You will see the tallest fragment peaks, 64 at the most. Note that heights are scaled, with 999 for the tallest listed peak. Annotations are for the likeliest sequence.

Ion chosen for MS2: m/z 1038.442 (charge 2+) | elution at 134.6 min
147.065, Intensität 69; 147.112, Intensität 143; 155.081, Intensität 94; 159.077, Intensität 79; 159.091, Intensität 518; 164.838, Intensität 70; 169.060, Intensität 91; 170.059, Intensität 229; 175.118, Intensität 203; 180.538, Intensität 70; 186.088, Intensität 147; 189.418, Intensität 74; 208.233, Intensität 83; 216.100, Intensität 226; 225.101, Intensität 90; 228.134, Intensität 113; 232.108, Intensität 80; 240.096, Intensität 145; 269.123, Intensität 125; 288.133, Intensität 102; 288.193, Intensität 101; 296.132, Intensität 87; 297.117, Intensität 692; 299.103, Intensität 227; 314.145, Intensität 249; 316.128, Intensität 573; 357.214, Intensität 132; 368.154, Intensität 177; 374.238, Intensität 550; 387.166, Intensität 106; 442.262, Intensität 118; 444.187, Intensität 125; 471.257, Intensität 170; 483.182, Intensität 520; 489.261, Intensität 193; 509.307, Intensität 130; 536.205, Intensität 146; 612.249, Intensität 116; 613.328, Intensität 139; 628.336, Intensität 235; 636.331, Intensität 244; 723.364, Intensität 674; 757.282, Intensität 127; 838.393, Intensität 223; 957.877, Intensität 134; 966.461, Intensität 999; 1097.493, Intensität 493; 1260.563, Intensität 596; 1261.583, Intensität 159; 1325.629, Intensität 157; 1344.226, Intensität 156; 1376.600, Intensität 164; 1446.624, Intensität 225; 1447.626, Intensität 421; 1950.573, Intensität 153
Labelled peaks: y1 (147.112) | y3 (374.238) | y4 (489.261) | y5 (636.331) | y6 (723.364) | y7 (838.393) | y9 (966.461) | y10 (1097.493) | y11 (1260.563) | y13 (1446.624) | b2 (316.128) | b3 (444.187) | y3-NH3 (357.214) | y4-H2O (471.257) | a2 (288.133) | internal-QG (186.088) | internal-NI (228.134) | internal-QGQ (314.145) | imm W (159.091) | y13 isotope (1447.626)
ID: WEQGQADYMGADSFDNIK selected as M+1 (confidence 90%)
Modified residues: none
Molecular formula: C90H127N23O32S
Calculated monoisotopic mass: 2073.8738 Da
Source protein: Glycogenin-1 (GYG1, P46976)
Organism: Homo sapiens

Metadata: The sample was sourced from Homo sapiens. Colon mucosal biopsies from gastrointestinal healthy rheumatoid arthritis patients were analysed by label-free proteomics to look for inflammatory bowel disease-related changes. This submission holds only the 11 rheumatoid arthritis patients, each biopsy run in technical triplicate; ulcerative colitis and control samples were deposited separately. The sample: material: colon mucosa biopsy; clinical group: rheumatoid arthritis, gastrointestinal healthy; method: label-free LC-MS/MS, Q Exactive Plus, positive DDA. Digestion was done with trypsin. Ion dissociation was performed by HCD.